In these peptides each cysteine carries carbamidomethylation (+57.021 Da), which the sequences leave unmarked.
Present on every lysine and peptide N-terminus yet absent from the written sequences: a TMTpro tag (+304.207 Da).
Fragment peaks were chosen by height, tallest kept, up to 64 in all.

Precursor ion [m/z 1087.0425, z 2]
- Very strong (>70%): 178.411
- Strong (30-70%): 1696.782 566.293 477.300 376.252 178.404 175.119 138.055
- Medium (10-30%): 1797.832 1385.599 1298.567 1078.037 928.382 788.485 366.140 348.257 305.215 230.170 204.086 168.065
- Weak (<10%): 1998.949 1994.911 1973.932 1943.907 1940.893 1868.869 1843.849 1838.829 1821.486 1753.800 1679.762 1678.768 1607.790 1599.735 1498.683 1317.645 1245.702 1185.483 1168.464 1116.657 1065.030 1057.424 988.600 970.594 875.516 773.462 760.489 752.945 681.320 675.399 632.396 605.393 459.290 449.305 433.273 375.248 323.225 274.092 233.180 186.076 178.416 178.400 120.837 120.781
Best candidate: ATPTISLQESCDYLDR
Probability: 0.99
Mods: only the fixed ones
Calculated monoisotopic mass: 2172.0693 Da
Precursor error: +0.5 ppm
Bonds covered: 12 of 15
Source protein: Transcription elongation factor SPT6 (SUPT6H, Q7KZ85)
Protein positions: 326-341
Organism: Homo sapiens
Peptide ends: one end was not made by the enzyme
Peak annotations: {"175.12": "y1", "566.29": "y4", "681.32": "y5", "928.38": "y7", "1057.42": "y8", "1185.48": "y9", "1298.57": "y10", "1385.60": "y11", "1498.68": "y12", "1599.74": "y13", "1696.78": "y14", "1797.83": "y15", "376.25": "b1", "477.30": "b2", "675.40": "b4", "788.49": "b5", "875.52": "b6", "988.60": "b7", "1116.66": "b8", "1245.70": "b9", "1607.79": "b12", "1998.95": "b15", "1168.46": "y9-NH3", "1678.77": "y14-H2O", "1679.76": "y14-NH3", "459.29": "b2-H2O", "970.59": "b7-H2O", "348.26": "a1", "449.31": "a2", "760.49": "a5", "1078.04": "precursor-H2O^2+", "305.22": "intact tag"}

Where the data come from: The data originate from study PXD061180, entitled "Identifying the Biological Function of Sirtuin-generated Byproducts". Species: Homo sapiens. Sample details: strain: HCT116; material: cell lysate; extract: soluble fraction after 48-58 °C heat gradient; multiplexed treatments: water control, O-acetyl-ADP-ribose, ADP-ribose, nicotinamide, NAD, AMP (1 mM each). Protein cleavage by trypsin. Instrument: Orbitrap Fusion Lumos (fragmentation by HCD).